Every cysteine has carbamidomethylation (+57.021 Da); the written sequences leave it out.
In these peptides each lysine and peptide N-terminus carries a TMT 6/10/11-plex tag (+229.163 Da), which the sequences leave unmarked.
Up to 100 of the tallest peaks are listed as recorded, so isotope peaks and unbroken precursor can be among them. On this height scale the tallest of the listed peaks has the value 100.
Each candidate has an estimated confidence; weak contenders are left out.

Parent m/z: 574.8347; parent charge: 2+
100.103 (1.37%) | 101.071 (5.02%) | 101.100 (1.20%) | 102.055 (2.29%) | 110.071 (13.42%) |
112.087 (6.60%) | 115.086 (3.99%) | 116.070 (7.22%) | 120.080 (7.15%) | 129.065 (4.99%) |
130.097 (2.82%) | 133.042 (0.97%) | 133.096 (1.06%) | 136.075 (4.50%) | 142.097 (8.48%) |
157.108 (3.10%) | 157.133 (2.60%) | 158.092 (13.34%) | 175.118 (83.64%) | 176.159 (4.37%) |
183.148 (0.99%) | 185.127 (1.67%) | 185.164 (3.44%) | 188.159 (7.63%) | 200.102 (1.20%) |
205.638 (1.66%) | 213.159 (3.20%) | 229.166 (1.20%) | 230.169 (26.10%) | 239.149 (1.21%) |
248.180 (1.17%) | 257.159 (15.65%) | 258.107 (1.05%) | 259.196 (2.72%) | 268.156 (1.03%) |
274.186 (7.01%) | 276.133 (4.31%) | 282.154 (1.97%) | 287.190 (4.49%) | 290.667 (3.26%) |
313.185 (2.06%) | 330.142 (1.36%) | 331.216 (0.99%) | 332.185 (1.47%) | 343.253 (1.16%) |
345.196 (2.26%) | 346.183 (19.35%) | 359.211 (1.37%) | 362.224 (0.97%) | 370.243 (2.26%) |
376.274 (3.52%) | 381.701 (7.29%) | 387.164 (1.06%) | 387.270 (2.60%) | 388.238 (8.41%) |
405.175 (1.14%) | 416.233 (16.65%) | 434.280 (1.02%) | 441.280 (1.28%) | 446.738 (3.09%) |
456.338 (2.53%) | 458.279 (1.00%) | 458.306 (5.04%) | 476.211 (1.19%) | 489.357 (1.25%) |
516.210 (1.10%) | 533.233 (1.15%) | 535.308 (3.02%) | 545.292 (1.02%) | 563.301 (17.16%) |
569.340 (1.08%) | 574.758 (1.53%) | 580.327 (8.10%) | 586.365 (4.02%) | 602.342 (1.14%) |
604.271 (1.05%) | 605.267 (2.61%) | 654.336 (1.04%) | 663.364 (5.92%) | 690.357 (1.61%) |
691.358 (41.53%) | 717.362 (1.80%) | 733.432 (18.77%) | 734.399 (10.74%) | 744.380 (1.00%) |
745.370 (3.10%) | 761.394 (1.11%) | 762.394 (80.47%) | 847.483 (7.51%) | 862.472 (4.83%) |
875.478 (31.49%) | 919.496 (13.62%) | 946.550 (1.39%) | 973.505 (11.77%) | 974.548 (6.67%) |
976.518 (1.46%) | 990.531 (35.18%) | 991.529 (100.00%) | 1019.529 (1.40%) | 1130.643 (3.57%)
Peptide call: GEFQAIVR
Estimated confidence: very high, 99%
Other candidates: none
Mods: only the fixed ones; Formula: C49[13C]4H86N13[15N]O14; Theoretical neutral mass: 1147.6552 Da; Precursor error: -0.3 ppm; Source protein: Fibronectin type-III domain-containing protein (NEMVEDRAFT_v1g240570, A7RTI0); Residues: 1016-1023; Species: Nematostella vectensis; Neutral mass: 1147.655 Da
Fragment matches: y(1) at 175.118 | y(2) at 274.186 | y(3) at 387.270 | y(4) at 458.306 | y(5) at 586.365 | y(6) at 733.432 | y(7) at 862.472 | b(1) at 287.190 | b(2) at 416.233 | b(3) at 563.301 | b(4) at 691.358 | b(5) at 762.394 | b(6) at 875.478 | b(7) at 974.548 | y(1)-H2O at 157.108 | y(1)-NH3 at 158.092 | y(2)-NH3 at 257.159 | y(3)-NH3 at 370.243 | y(4)-NH3 at 441.280 | y(5)-NH3 at 569.340 | b(3)-H2O at 545.292 | b(5)-H2O at 744.380 | b(5)-NH3 at 745.370 | a(1) at 259.196 | a(2) at 388.238 | a(3) at 535.308 | a(4) at 663.364 | a(5) at 734.399 | a(6) at 847.483 | a(7) at 946.550 | internal AI-CO at 157.133 | internal AI at 185.127 | internal IV-CO at 185.164 | internal QA at 200.102 | internal IV at 213.159 | internal FQ at 276.133 | internal QAI at 313.185 | internal EFQ-H2O at 387.164 | internal EFQ at 405.175 | internal EFQA at 476.211 | immonium Q at 101.071 | immonium E at 102.055 | immonium R-NH3 at 112.087 | immonium F at 120.080 | whole tag at 230.169

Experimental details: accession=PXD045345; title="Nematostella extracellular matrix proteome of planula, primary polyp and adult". Sample: Nematostella vectensis. Conditions of this sample: material: decellularized mesoglea (extracellular matrix). Proteins were digested with trypsin. The experiment used Q Exactive as its mass spectrometer.